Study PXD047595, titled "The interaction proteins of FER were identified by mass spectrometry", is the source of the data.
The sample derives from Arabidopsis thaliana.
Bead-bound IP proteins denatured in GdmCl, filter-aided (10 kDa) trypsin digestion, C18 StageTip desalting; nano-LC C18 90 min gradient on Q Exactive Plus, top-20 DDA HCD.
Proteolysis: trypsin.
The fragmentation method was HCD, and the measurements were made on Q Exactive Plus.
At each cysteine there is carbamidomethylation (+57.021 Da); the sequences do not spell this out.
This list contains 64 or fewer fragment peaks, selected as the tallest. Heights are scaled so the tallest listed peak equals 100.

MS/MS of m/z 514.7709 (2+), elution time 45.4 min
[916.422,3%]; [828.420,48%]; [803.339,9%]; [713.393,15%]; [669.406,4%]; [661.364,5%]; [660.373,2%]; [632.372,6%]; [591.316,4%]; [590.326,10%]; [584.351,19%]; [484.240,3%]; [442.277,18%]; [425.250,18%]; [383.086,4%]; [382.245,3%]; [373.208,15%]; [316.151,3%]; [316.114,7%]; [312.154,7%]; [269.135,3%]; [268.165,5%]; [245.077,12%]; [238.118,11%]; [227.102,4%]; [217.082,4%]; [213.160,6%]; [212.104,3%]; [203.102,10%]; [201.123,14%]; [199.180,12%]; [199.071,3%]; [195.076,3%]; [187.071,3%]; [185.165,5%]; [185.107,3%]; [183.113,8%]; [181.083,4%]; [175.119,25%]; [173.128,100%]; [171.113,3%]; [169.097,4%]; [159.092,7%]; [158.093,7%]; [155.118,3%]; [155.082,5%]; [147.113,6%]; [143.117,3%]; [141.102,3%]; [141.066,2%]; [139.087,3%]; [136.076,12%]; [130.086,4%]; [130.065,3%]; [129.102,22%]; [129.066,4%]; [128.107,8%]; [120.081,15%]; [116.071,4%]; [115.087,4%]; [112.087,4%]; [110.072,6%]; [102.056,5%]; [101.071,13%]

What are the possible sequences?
{"TVDEAAPGLR": "very high, 99%"}

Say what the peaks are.
immonium E 102.056, immonium R-NH3 112.087, AP-CO internal 141.102, GL-CO internal 143.117, PG internal 155.082, y1-NH3 158.093, AP internal 169.097, GL internal 171.113, a2 173.128, y1 175.119, b2-H2O 183.113, b2 201.123, DE-CO internal 217.082, DE internal 245.077, PGL internal 268.165, DEA internal 316.114, b3 316.151, y4-NH3 425.250, y4 442.277, y6 584.351, y7 713.393, y8 828.420

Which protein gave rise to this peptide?
Mitochondrial outer membrane protein porin 1 (VDAC1, Q9SRH5), residues 82 to 91 (other genes whose proteins hold it: 1).

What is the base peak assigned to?
Ion a2 is the peak at m/z 173.128: the first 2 residues (TV), charge 1+, minus CO.

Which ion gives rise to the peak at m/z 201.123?
The ion observed at m/z 201.123 is b2. It represents the first 2 residues (TV), charge 1+.

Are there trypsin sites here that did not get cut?
No missed sites.